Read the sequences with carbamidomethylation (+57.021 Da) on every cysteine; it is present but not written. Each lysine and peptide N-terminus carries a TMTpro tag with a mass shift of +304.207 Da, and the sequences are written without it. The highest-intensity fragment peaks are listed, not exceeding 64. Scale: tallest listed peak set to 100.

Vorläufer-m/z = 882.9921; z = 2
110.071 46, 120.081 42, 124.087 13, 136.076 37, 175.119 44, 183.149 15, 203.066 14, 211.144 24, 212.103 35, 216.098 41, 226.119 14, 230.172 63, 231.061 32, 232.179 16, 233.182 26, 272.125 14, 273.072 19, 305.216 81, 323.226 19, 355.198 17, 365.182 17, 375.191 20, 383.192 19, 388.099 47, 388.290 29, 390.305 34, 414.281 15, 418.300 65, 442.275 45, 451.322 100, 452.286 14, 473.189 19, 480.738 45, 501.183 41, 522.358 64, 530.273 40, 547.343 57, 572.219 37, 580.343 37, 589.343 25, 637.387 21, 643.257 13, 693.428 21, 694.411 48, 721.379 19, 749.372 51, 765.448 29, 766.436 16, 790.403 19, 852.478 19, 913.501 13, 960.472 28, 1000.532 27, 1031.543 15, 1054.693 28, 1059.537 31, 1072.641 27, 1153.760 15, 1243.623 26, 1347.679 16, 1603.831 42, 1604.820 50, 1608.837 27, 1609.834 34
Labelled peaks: y1 +K 451.322; y2 +A 522.358; y3 +D 637.387; y4 +E 766.436; y5 +F 913.501; y6 +S 1000.532; y9 +EFA 1347.679; b1 +I 418.300; b2 +E 547.343; b3 +F 694.411; b4 +A 765.448; b5 +S 852.478; b8 +FED 1243.623; a1 390.305; immonium F 120.081; tag ion 305.216
Top hit: IEFASFEDAK, 99%
Mods: only the fixed ones | Calculated mass: 1763.9591 Da | Explained intensity: 33% | Bond coverage: 9 of 9 | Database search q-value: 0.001 | Species: Homo sapiens | Observed mass: 1763.970 Da | Cleavage: one end was not made by the enzyme

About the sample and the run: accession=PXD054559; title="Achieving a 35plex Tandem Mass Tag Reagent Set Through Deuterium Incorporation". In terms of species, the sample is from Homo sapiens. Conditions of this sample: material: cells. Cleaved with trypsin. Fragmented by HCD.